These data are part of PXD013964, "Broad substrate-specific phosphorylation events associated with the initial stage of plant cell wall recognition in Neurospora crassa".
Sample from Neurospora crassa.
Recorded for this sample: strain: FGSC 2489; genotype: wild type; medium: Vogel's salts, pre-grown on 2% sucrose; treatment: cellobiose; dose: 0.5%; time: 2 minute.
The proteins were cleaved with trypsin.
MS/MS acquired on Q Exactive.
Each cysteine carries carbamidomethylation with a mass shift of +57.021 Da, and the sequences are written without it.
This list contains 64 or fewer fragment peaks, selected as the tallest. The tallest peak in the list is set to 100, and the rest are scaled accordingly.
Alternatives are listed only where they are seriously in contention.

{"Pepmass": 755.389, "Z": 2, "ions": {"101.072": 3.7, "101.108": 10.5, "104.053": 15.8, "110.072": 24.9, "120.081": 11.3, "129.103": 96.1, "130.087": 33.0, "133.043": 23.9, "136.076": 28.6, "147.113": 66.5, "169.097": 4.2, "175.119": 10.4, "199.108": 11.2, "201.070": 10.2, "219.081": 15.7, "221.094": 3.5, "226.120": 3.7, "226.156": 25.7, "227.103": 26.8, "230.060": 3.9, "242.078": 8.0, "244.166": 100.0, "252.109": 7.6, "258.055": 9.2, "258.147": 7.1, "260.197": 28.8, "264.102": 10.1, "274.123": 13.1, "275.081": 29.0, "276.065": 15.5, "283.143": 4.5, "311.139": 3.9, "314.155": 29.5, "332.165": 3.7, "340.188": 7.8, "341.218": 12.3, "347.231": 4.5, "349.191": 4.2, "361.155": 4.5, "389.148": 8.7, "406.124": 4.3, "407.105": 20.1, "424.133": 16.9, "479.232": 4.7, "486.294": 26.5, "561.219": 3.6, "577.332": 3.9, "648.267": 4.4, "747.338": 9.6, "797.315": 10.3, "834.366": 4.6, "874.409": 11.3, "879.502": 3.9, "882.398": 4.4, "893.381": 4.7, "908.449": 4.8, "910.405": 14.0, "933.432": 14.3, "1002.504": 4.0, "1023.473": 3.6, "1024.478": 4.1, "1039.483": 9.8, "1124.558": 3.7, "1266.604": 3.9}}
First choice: KGMSEDVSVYGLPK
ID confidence: good, 90%
Next best: none in contention
Molecular formula: C66H108N16O22S
Intensity explained: 45%
Bonds covered: 6 of 13
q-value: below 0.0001
Source protein: N-acetyltransferase domain-containing protein (NCU04996, Q7RW52)
Taxon: Neurospora crassa
Annotation: a(1) at 101.108; immonium M at 104.053; y(1)-18 at 129.103; y(1)-17 at 130.087; immonium Y at 136.076; y(1) at 147.113; b(2)-17 at 169.097; y(2)-18 at 226.156; y(2) at 244.166; y(5) at 577.332; b(6) at 648.267; b(7) at 747.338; b(8) at 834.366; b(9) at 933.432; b(12) at 1266.604